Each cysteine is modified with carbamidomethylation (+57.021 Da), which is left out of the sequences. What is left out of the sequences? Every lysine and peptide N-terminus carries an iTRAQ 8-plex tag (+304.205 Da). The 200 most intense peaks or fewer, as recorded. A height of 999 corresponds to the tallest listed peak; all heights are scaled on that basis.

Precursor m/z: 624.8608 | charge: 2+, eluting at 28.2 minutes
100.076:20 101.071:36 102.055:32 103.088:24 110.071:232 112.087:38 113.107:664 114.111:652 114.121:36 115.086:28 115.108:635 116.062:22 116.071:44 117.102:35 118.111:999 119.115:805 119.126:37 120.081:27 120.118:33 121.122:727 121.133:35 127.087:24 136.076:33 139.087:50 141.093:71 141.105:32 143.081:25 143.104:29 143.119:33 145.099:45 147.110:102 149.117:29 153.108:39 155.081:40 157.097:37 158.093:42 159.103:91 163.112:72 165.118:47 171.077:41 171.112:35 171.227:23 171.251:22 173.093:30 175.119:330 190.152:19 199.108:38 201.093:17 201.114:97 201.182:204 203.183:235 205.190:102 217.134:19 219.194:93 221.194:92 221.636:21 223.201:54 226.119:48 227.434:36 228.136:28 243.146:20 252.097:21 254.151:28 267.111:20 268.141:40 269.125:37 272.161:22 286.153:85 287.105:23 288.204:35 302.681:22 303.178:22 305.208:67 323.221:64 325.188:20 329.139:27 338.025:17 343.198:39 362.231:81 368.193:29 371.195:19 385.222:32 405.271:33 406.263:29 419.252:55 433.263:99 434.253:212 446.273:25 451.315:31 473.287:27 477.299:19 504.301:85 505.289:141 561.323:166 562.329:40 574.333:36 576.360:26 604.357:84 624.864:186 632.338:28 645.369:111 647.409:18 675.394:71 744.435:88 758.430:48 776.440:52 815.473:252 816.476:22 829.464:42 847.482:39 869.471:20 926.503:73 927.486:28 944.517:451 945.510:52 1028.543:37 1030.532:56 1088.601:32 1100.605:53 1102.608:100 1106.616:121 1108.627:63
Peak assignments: 175.12 is y1; 303.18 is y2; 473.29 is y4; 574.33 is y5; 645.37 is y6; 744.44 is y7; 815.47 is y8; 434.25 is b1; 505.29 is b2; 604.36 is b3; 675.39 is b4; 776.44 is b5; 847.48 is b6; 158.09 is y1-NH3; 286.15 is y2-NH3; 385.22 is y3-NH3; 758.43 is b5-H2O; 829.46 is b6-H2O; 406.26 is a1; 477.30 is a2; 576.36 is a3; 624.86 is p^2; 254.15 is VAT-H2O internal; 272.16 is VAT internal; 343.20 is AVAT internal; 101.07 is imm. Q; 102.06 is imm. E; 112.09 is imm. R-NH3; 113.11 is reporter; 114.11 is reporter; 114.12 is reporter; 115.11 is reporter; 117.10 is reporter; 118.11 is reporter; 119.12 is reporter; 120.12 is reporter; 121.12 is reporter; 816.48 is y8+i
Leading candidate: EAVATAVQR 0.99
Mods: only the fixed ones; Chemical formula: C46[13C]7H93N16[15N]O17; Calculated mass: 1247.7141 Da; Error: -5.6 ppm; Intensity explained: 59%; Cleavages seen: 8 of 8; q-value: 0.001; Observed mass: 1247.707 Da

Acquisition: Organism of origin: Capra hircus. Sample conditions: strain: Anhui white goat; material: ovary; itraq mix: prepubertal and pubertal ovaries. Digest: trypsin. MS used: Q Exactive HF.